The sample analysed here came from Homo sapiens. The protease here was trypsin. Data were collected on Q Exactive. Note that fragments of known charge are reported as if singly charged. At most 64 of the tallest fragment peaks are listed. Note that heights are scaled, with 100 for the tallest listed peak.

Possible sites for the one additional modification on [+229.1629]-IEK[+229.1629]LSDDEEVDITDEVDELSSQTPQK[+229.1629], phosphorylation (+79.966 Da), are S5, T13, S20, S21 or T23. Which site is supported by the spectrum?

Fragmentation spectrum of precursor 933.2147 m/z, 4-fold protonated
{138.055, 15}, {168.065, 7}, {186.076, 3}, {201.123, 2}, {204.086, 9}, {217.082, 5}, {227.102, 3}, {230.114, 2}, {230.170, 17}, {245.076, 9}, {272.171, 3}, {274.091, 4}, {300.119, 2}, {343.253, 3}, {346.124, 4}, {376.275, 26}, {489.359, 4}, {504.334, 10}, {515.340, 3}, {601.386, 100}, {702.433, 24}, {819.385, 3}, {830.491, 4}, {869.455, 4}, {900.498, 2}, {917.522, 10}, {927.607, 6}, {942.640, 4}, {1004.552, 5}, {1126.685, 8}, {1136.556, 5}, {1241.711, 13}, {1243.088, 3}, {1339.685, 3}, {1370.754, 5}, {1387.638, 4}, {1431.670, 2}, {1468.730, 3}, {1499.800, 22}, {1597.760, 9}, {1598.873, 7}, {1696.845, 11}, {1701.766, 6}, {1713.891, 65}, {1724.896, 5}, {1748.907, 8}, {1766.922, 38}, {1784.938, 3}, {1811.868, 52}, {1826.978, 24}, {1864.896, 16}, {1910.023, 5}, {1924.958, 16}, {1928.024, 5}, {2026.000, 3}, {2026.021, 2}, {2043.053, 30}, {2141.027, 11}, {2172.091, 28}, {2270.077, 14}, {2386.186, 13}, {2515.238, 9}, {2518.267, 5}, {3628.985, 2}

S5 is the modified position, so the peptide reads [+229.1629]-IEK[+229.1629]LS[+79.9663]DDEEVDITDEVDELSSQTPQK[+229.1629]. The modification must be on S5, not on T13, to fit b10 at 1696.845, b11 at 1811.868 and b12 at 1924.958. There is a fit between b11 at 1811.868, b12 at 1924.958 and b15 at 2270.077 and S5, and none between b11 at 1811.868, b12 at 1924.958 and b15 at 2270.077 and S20. b11 at 1811.868, b12 at 1924.958 and b15 at 2270.077 can be matched with the modification on S5, but not with it on S21.

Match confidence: 99%
Peaks accounted for: 376.28 = y1 | 504.33 = y2 | 601.39 = y3 | 702.43 = y4 | 830.49 = y5 | 917.52 = y6 | 1004.55 = y7 | 343.25 = b1 | 942.64 = b4 | 1339.69 = b7 | 1468.73 = b8 | 1597.76 = b9 | 1696.85 = b10 | 1811.87 = b11 | 1924.96 = b12 | 2026.00 = b13 | 2141.03 = b14 | 2270.08 = b15 | 900.50 = y6-NH3 | 1126.69 = b6-H3PO4 | 1241.71 = b7-H3PO4 | 1370.75 = b8-H3PO4 | 1499.80 = b9-H3PO4 | 1598.87 = b10-H3PO4 | 1713.89 = b11-H3PO4 | 1826.98 = b12-H3PO4 | 1928.02 = b13-H3PO4 | 2043.05 = b14-H3PO4 | 2172.09 = b15-H3PO4 | 2386.19 = b17-H3PO4 | 2515.24 = b18-H3PO4 | 201.12 = int. LS | 217.08 = int. TD | 230.11 = int. QT | 245.08 = int. DE | 346.12 = int. TDE | 230.17 = intact tag